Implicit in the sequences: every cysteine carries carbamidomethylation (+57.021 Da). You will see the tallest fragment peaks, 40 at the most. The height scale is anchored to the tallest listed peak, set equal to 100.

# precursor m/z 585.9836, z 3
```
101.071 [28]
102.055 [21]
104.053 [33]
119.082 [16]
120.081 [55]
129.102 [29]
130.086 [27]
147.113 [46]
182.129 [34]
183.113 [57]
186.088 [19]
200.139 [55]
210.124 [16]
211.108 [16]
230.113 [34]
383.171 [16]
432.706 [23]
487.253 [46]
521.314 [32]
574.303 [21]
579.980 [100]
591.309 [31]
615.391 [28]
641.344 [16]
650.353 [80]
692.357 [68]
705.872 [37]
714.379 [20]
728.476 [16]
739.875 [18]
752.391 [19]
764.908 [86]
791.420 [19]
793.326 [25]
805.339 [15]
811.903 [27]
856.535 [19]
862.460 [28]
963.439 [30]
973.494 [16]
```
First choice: QVTQEEGQQLARQLK
Probability: 99%
Molecular formula: C73H126N24O26
Calculated mass: 1754.9275 Da
Precursor mass error: +0.8 ppm
Intensity explained: 56%
Taxon: Homo sapiens
Observed mass: 1754.929 Da
Residues whose order the peaks leave open: Q1-V2, G7-Q8, A11-L14
Peak labels: 147.113 (y1 +K) | 615.391 (y5) | 728.476 (y6 +L) | 856.535 (y7 +Q) | 521.314 (y9²⁺ +GQ) | 650.353 (y11²⁺ +EE) | 714.379 (y12²⁺ +Q) | 764.908 (y13²⁺ +T) | 129.102 (y1-H2O) | 130.086 (y1-NH3) | 641.344 (y11-H2O²⁺) | 705.872 (y12-NH3²⁺) | 210.124 (b2-H2O) | 211.108 (b2-NH3) | 739.875 (b13-H2O²⁺) | 101.071 (a1) | 200.139 (a2) | 579.980 (p-H2O³⁺) | 186.088 (int. GQ) | 230.113 (int. TQ) | 102.055 (imm(E))

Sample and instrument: Source organism: Homo sapiens. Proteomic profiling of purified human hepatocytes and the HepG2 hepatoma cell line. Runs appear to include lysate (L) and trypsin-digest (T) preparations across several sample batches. Recorded for this sample: method: Q Exactive, LC-MS/MS. Peptides were produced with trypsin as the protease. Ions fragmented via HCD.